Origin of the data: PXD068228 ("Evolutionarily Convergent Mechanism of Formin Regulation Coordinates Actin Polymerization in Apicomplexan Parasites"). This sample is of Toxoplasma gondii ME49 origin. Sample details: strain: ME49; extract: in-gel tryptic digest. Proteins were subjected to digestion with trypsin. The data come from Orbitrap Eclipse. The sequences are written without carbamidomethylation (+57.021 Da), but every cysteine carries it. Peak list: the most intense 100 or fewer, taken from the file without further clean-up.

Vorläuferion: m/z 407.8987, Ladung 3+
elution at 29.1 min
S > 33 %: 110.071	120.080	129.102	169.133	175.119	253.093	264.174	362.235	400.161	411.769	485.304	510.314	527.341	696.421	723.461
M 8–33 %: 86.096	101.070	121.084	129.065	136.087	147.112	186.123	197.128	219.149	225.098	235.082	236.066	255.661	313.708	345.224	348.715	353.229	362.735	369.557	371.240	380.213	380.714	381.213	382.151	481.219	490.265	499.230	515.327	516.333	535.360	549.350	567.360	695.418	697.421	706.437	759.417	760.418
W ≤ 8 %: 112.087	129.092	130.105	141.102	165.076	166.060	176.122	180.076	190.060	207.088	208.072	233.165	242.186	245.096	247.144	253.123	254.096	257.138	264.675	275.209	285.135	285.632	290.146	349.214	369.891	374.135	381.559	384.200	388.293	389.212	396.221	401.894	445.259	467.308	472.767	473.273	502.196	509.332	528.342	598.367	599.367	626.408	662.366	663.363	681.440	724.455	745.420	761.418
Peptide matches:
1) DHFVPVPVRR, probability 99%
Modified residues: none | Molecular formula: C56H88N18O13 | Matched intensity: 63% | Bond coverage: 7 of 9 | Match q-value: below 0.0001 | Source protein: Alveolin domain containing intermediate filament IMC1 (ALV1, A0A125YFV7) | Position in protein: 363-372 | Species: Toxoplasma gondii | Precursor neutral mass: 1220.674 Da | Residues whose order the peaks leave open: P7-R9
Peak identities: Imm-H (110.071), Imm-R-NH3 (112.087), Imm-F (120.080), Imm-F 13C (121.084), internal VP-CO (169.133), y(1)+ (175.119), y(1)+ 13C (176.122), internal VP (197.128), internal FV-CO (219.149), a(2)+ (225.098), b(2)-H2O+ (235.082), internal FV (247.144), b(2)+ (253.093), b(2)+ 13C (254.096), y(4)-NH3++ (255.661), internal HF-CO (257.138), y(4)++ (264.174), y(4)++ 13C (264.675), internal HF (285.135), y(5)++ (313.708), internal PVR (353.229), y(6)++ (362.235), y(6)++ 13C (362.735), y(9)+++ (369.557), y(9)+++ 13C (369.891), b(3)-H2O+ (382.151), internal HFV (384.200), b(3)+ (400.161), parent-H2O+++ (401.894), y(7)++ (411.769), b(4)-H2O+ (481.219), y(8)++ (485.304), b(4)+ (499.230), y(4)-H2O+ (509.332), y(4)-NH3+ (510.314), y(4)+ (527.341), y(4)+ 13C (528.342), internal PVPVR (549.350), y(5)+ (626.408), y(6)-NH3+ (706.437), y(6)+ (723.461)
Probable second peptide in the scan: GAFGKPM(ox)GLVAR (3+), giving b(2)+ (129.065), y(3)+ (345.224), y(5)+ (515.327), y(6)+ (662.366), y(7)+ (759.417)